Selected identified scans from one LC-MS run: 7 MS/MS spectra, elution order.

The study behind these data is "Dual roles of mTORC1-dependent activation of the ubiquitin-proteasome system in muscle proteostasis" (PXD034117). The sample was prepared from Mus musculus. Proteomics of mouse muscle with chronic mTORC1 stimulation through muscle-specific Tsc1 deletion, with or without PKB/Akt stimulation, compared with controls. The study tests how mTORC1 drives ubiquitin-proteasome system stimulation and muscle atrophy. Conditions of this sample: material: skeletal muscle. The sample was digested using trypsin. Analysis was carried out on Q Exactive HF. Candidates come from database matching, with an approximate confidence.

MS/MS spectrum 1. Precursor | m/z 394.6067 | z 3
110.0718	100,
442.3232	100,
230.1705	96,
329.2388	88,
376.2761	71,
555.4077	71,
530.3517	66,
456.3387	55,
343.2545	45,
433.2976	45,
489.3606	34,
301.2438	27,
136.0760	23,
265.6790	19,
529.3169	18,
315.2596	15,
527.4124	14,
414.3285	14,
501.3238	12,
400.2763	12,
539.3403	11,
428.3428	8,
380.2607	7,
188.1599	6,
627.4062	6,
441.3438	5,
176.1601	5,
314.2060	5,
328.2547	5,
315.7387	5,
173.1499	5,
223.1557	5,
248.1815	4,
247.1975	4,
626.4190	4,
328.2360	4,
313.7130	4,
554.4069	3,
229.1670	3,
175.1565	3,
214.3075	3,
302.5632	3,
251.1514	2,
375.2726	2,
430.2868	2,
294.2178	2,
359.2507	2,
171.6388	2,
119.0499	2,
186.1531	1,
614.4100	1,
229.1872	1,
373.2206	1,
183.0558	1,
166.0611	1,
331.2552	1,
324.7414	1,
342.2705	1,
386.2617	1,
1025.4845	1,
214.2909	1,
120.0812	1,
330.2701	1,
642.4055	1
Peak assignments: [(442.32, "b2+"), (230.17, "intact tag"), (329.24, "b1+"), (376.28, "y1+"), (555.41, "b3+"), (530.35, "y3+"), (433.30, "y2+"), (301.24, "a1+"), (265.68, "y3++"), (527.41, "a3+"), (414.33, "a2+"), (627.41, "y4+"), (314.21, "y4++"), (359.25, "y1-NH3+")]
Suggested sequence: (+229.16)-VILPPGK(+229.16) [99%]

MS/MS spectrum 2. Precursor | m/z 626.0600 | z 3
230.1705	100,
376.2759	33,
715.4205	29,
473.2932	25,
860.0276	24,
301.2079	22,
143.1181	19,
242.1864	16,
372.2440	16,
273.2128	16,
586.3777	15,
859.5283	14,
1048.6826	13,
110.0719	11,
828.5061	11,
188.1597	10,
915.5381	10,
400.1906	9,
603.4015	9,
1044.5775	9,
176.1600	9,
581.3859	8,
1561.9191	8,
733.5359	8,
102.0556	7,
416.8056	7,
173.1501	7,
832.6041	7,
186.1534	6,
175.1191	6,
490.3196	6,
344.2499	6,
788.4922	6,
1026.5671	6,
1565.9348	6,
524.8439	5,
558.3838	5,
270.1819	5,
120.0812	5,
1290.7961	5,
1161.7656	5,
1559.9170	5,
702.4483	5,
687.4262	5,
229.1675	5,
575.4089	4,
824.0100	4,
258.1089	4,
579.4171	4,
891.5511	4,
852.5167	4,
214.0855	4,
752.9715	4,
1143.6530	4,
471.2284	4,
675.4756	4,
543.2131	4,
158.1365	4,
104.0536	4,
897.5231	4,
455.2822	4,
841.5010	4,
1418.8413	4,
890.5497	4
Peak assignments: [(230.17, "intact tag"), (376.28, "y1+"), (715.42, "b5+"), (473.29, "b3+"), (301.21, "b1+"), (372.24, "b2+"), (273.21, "a1+"), (586.38, "b4+"), (1048.68, "y5+"), (828.51, "b6+"), (915.54, "b7+"), (1044.58, "b8+"), (581.39, "y6++"), (733.54, "y2+"), (102.06, "immonium E"), (416.81, "y3++"), (832.60, "y3+"), (344.25, "a2+"), (788.49, "y10++"), (1026.57, "b8-H2O+"), (524.84, "y5++"), (558.38, "a4+"), (1290.80, "y7+"), (1161.77, "y6+"), (702.45, "y8++"), (687.43, "a5+"), (752.97, "y9++"), (1143.65, "b9+"), (897.52, "b7-H2O+"), (455.28, "b3-H2O+")]
Suggested sequence: (+229.16)-AATLELSEVK(+229.16)K(+229.16) [90%]

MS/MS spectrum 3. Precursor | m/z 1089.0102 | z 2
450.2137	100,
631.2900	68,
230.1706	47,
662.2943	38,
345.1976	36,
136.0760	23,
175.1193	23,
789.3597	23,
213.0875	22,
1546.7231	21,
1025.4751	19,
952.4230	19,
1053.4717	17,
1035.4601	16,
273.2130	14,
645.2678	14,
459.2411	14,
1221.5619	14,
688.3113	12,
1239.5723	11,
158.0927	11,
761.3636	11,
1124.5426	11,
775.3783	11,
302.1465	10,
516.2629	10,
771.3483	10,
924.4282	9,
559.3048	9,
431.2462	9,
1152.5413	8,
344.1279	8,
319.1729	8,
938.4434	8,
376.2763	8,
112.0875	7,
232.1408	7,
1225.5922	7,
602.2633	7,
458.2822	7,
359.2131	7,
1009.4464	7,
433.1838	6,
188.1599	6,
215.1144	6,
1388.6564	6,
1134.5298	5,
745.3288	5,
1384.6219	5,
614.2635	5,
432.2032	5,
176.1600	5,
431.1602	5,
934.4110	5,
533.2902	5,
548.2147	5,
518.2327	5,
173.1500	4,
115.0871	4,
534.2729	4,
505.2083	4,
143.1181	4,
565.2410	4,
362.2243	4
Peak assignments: [(450.21, "y4+"), (631.29, "b4+"), (230.17, "intact tag"), (662.29, "y6+"), (345.20, "b1+"), (136.08, "immonium Y"), (175.12, "y1+"), (789.36, "b6+"), (213.09, "int(PD)"), (1546.72, "y14+"), (1025.48, "y9+"), (952.42, "b7+"), (1053.47, "b8+"), (1035.46, "b8-H2O+"), (645.27, "y6-NH3+"), (459.24, "b2+"), (1221.56, "b10-H2O+"), (688.31, "b5+"), (1239.57, "b10+"), (158.09, "y1-NH3+"), (761.36, "a6+"), (1124.54, "y10+"), (775.38, "y7+"), (302.15, "y3-NH3+"), (516.26, "b3+"), (771.35, "b6-H2O+"), (924.43, "a7+"), (431.25, "a2+"), (1152.54, "b9+"), (344.13, "int(PDM)"), (319.17, "y3+"), (938.44, "y8+"), (112.09, "immonium R-NH3"), (232.14, "y2+"), (1225.59, "y11+"), (433.18, "y4-NH3+"), (215.11, "y2-NH3+"), (1388.66, "y12+"), (1134.53, "b9-H2O+"), (1384.62, "b11-H2O+"), (614.26, "b4-NH3+"), (432.20, "y4-H2O+"), (431.16, "int(PDMS)"), (934.41, "b7-H2O+"), (548.21, "y5-NH3+"), (565.24, "y5+")]
Suggested sequence: (+229.16)-DNGDGTYTVSYLPDMSGR [99%]

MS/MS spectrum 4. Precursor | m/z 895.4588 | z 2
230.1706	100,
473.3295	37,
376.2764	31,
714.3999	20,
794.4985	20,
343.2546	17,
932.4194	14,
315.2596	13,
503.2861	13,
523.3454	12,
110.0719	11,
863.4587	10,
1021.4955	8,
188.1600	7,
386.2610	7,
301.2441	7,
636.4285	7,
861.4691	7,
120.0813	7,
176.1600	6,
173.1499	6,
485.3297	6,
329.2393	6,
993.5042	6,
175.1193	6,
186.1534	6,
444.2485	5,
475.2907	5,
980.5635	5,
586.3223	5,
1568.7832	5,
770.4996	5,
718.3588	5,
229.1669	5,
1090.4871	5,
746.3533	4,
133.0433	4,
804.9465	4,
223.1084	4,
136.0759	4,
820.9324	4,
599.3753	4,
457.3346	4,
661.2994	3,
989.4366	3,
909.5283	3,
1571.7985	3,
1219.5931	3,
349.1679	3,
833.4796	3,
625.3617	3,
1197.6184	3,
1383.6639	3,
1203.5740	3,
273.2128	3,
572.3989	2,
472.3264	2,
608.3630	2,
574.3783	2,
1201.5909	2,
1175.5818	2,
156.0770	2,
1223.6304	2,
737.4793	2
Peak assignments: [(230.17, "intact tag"), (376.28, "y1+"), (794.50, "y5+"), (343.25, "b1+"), (932.42, "b6-CH4SO+"), (315.26, "a1+"), (503.29, "b2+"), (523.35, "y2+"), (863.46, "parent-CH4SO++"), (636.43, "y3+"), (120.08, "immonium F"), (475.29, "a2+"), (980.56, "y7+"), (586.32, "b3-CH4SO+"), (1090.49, "b8-CH4SO+"), (746.35, "b4-CH4SO+"), (133.04, "immonium C(cam)"), (989.44, "b7-CH4SO+"), (909.53, "y6+"), (1383.66, "y10-CH4SO+"), (1203.57, "b9-CH4SO+"), (1223.63, "y9-CH4SO+"), (737.48, "y4+")]
Suggested sequence: (+229.16)-LC(+57.02)M(+15.99)C(+57.02)ADGTLFK(+229.16) [99%]
Another precursor seems to contribute: (+229.16)-VGVNDFC(+57.02)PTVPK(+229.16), charge 2, m/z 896.00; its peaks: b2+ 386.26, y2+ 473.33, b3+ 485.33, y3+ 572.40, b4+ 599.38, b5+ 714.40, y5+ 770.50, b6+ 861.47, b7+ 1021.50, b9+ 1219.59

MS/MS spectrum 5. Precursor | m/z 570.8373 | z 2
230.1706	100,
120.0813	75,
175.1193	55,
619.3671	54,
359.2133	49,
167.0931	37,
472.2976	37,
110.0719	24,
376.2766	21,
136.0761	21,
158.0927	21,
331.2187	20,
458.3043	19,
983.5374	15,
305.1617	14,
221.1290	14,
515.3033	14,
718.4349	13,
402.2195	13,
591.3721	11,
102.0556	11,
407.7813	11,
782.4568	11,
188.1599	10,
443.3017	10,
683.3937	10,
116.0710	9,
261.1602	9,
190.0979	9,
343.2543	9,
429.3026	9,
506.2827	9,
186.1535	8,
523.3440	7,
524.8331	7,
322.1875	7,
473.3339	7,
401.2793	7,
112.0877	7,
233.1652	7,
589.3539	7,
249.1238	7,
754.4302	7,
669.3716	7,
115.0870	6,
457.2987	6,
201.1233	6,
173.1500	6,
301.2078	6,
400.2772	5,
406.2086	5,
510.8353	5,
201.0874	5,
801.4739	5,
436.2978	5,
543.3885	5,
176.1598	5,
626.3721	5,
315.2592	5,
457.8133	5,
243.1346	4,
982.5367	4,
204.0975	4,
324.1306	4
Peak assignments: [(230.17, "intact tag"), (120.08, "immonium F"), (175.12, "y1+"), (619.37, "b3+"), (359.21, "b1+"), (472.30, "b2+"), (158.09, "y1-NH3+"), (331.22, "a1+"), (305.16, "y2-NH3+"), (221.13, "int(TF-CO)"), (718.43, "b4+"), (591.37, "a3+"), (102.06, "immonium E"), (782.46, "y6+"), (261.16, "int(IF)"), (322.19, "y2+"), (112.09, "immonium R-NH3"), (233.17, "int(IF-CO)"), (249.12, "int(TF)"), (669.37, "y5+"), (201.12, "int(VT)"), (406.21, "y3-NH3+"), (801.47, "b5-H2O+")]
Suggested sequence: (+229.16)-EIFVTFR [99%]

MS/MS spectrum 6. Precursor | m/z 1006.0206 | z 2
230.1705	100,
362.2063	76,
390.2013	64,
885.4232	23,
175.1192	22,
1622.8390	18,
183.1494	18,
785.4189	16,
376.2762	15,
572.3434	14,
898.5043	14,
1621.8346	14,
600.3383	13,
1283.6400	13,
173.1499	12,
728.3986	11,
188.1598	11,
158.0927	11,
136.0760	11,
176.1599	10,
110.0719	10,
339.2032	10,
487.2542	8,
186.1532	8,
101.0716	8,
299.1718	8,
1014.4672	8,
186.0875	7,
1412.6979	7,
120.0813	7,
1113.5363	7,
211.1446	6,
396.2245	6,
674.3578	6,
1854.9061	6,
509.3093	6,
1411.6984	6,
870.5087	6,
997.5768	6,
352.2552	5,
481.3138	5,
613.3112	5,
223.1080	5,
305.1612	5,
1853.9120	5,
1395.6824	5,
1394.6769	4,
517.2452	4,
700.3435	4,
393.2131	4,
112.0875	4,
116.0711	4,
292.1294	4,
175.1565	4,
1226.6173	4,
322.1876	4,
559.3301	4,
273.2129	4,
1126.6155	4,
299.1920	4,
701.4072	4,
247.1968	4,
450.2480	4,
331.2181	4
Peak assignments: [(230.17, "intact tag"), (362.21, "a1+"), (390.20, "b1+"), (885.42, "y7+"), (175.12, "y1+"), (1622.84, "y14+ isotope"), (183.15, "int(PI-CO)"), (785.42, "b5+"), (572.34, "a3+"), (898.50, "b6+"), (1621.83, "y14+"), (600.34, "b3+"), (1283.64, "y11+"), (728.40, "b4+"), (158.09, "y1-NH3+"), (136.08, "immonium Y"), (339.20, "int(PIQ)"), (487.25, "b2+"), (101.07, "immonium Q"), (299.17, "int(IQG)"), (1014.47, "y8+"), (186.09, "int(QG)"), (1412.70, "y12+ isotope"), (120.08, "immonium F"), (1113.54, "y9+"), (211.14, "int(PI)"), (396.22, "int(PIQG)"), (509.31, "int(PIQGL)"), (1411.70, "y12+"), (870.51, "a6+"), (997.58, "b7+"), (613.31, "y4+"), (305.16, "y2-NH3+"), (1395.68, "y12-NH3+ isotope"), (1394.68, "y12-NH3+"), (700.34, "y5+"), (112.09, "immonium R-NH3"), (292.13, "int(YQ)"), (1226.62, "y10+"), (322.19, "y2+"), (1126.62, "b8+"), (450.25, "y3+")]
Suggested sequence: (+229.16)-C(+57.02)PIQGLVEGQSYQFR [99%]

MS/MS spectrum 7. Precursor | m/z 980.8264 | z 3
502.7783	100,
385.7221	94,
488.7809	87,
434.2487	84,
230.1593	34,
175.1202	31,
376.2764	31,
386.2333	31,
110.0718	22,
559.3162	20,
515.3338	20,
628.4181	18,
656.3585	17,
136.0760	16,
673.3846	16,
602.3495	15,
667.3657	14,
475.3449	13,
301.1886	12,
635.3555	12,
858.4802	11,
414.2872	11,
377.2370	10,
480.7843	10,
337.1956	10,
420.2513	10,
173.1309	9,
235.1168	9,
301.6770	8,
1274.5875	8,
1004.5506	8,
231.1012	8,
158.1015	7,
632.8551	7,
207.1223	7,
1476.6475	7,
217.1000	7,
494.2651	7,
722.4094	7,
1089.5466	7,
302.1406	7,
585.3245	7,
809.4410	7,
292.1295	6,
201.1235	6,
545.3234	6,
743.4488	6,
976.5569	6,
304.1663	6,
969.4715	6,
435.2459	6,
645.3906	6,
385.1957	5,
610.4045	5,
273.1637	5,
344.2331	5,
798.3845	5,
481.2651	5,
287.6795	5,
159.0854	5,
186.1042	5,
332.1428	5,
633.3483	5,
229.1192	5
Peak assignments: [(502.78, "b7++"), (385.72, "b5++"), (434.25, "b6++"), (175.12, "y1+"), (110.07, "immonium H"), (559.32, "b8++"), (656.36, "b4-NH3+"), (136.08, "immonium Y"), (673.38, "b4+"), (602.35, "b3+"), (667.37, "b10-H2O++"), (337.20, "b4++"), (173.13, "int(SI-CO)"), (301.68, "b3++"), (1274.59, "y10+"), (1004.55, "b7+"), (632.86, "b9++"), (1476.65, "y12+"), (494.27, "b7-NH3++"), (585.32, "b3-NH3+"), (292.13, "int(YQ)"), (201.12, "int(SI)"), (976.56, "a7+"), (645.39, "a4+"), (798.38, "y6+")]
Suggested sequence: (+229.16)-RSEAPPHIFSISDNAYQYMLTDR [99%]